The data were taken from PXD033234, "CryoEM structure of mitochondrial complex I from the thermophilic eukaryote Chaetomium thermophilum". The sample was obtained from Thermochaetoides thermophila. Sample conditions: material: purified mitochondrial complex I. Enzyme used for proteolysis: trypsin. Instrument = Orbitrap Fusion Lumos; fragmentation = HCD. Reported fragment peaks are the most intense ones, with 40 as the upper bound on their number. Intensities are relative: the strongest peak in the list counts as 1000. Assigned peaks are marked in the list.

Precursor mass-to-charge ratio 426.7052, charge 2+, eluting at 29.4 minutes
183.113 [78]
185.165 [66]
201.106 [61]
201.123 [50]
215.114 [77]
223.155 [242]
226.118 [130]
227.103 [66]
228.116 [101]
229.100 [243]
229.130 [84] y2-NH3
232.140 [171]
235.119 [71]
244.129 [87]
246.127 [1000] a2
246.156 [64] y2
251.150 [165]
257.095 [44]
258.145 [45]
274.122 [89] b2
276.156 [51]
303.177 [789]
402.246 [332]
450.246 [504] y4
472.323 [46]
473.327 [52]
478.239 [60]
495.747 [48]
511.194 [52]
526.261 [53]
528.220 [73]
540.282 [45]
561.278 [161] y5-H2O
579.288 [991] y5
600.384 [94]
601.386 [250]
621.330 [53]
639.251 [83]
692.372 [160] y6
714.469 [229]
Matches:
1. C(+57.02)LEGFAR (99%)
Modifications: carbamidomethylation on C1
Calculated monoisotopic mass: 851.3960 Da
Mass error: -0.1 ppm
Explained intensity: 43%
Cleavages seen: 4 of 6
From protein: Putative complex I protein (CTHT_0052220, G0SDL6)
Protein positions: 625-631
Stretches of unproven order: G4-F5, A6-R7